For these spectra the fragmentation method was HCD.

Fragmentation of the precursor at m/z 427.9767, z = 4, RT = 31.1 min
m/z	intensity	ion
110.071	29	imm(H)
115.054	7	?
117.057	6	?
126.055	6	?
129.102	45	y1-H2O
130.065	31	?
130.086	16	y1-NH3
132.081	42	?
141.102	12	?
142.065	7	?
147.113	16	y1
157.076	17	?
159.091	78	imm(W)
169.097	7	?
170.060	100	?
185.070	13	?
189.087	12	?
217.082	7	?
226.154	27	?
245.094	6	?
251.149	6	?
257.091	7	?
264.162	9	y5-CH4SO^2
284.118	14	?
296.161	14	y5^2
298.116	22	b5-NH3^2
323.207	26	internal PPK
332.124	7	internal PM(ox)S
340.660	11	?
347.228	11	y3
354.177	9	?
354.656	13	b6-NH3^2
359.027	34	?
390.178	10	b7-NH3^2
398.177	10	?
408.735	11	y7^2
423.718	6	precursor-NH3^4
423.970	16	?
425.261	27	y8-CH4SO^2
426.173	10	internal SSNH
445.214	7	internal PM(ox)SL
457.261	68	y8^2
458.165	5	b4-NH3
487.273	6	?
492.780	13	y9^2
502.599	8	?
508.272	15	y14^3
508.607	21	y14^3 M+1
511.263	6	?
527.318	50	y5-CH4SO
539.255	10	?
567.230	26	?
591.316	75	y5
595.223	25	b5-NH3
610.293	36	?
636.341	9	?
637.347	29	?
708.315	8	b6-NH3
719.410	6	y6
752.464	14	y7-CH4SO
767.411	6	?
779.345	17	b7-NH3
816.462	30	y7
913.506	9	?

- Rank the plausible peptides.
  WSSNHLAPPKPM(ox)SLK (prob. 99%)